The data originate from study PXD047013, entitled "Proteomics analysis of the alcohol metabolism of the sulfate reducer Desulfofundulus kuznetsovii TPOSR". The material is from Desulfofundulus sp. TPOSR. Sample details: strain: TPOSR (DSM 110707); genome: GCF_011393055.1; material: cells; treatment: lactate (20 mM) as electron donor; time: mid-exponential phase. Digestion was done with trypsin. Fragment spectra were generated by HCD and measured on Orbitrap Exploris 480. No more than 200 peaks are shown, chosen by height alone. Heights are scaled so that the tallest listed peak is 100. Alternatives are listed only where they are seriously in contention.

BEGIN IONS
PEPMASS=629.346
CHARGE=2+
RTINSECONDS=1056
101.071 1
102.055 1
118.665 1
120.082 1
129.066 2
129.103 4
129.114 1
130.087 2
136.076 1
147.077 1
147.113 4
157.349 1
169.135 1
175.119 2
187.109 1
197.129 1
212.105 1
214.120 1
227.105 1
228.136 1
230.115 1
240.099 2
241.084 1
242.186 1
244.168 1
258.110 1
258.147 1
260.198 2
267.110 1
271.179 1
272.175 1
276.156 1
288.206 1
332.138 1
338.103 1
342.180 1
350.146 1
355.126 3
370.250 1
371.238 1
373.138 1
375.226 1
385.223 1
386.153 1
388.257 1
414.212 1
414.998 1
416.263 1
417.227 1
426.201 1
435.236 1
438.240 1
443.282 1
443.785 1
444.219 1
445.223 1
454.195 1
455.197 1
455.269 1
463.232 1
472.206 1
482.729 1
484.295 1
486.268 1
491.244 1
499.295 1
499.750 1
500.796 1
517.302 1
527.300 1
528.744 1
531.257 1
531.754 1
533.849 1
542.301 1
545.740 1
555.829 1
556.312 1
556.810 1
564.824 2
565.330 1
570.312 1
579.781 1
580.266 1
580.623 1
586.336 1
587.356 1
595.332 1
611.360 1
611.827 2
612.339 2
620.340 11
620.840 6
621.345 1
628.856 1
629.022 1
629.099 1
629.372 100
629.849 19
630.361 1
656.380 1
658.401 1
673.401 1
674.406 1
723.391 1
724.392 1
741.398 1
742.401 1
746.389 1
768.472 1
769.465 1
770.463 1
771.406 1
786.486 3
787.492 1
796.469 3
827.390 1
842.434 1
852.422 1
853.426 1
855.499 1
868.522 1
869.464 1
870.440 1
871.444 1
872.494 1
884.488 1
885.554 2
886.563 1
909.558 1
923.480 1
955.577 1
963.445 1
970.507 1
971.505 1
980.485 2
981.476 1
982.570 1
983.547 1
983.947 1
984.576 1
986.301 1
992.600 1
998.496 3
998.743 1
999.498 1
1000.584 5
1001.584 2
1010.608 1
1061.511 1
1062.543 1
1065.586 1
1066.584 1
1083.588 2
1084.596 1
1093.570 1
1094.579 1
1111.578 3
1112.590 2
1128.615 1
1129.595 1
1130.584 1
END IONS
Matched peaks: parent-18(2+) = 620.340; parent-18(2+) isotope = 620.840; y8 = 1000.584; y1 = 147.113; y1-18 = 129.103; b8 = 998.496; b9 = 1111.578; y6 = 786.486; b3-18 = 355.126; y1-17 = 130.087; b2-18 = 240.099; b8-18 = 980.485; y9(2+) = 564.824; y8 isotope = 1001.584; y7 = 885.554; b9 isotope = 1112.590; y2 = 260.198; a9 = 1083.588; y8-17 = 983.547; b2 = 258.110; y5 = 673.401; y7(2+) = 443.282; a1 = 102.055; b4-18 = 454.195; y9-17(2+) = 556.312; b8 isotope = 999.498; b7 = 870.440; y9(2+) isotope = 565.330; b9-18 = 1093.570; b7-18 = 852.422; b8-17 = 981.476; a9 isotope = 1084.596; parent-18(2+) 2nd isotope = 621.345; b6 = 741.398; y6-17 = 769.465; b3 = 373.138; y7 isotope = 886.563; y6 isotope = 787.492; y5-17 = 656.380; b9-18 isotope = 1094.579; internal-LREQ = 527.300; y4 = 517.302; y8(2+) = 500.796; b2-17 = 241.084; internal-REQ = 414.212; y3 = 388.257; y7(2+) isotope = 443.785; y8-18 = 982.570; y9-17(2+) isotope = 556.810; b8(2+) = 499.750; imm Q = 101.071; y4-18 = 499.295; y7-17 = 868.522; y6-17 isotope = 770.463; y5 isotope = 674.406; y6-18 = 768.472; b6 isotope = 742.401; b7-18 isotope = 853.426; imm R = 129.114; b8-17(2+) = 491.244; y3-18 = 370.250; a2 = 230.115; y2-18 = 242.186; b4-18 isotope = 455.197; b7 isotope = 871.444; b4 = 472.206
Peptide candidates:
  EQN[+0.9840]VLREQLK - very high, 99%
Modified residues: deamidation on N3
Intensity explained: 36%
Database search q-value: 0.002
Protein: TatD DNase family protein (SAMN02745219_02732, A0A1M6JY04)
Residues: 113-122
Stretches of unproven order: none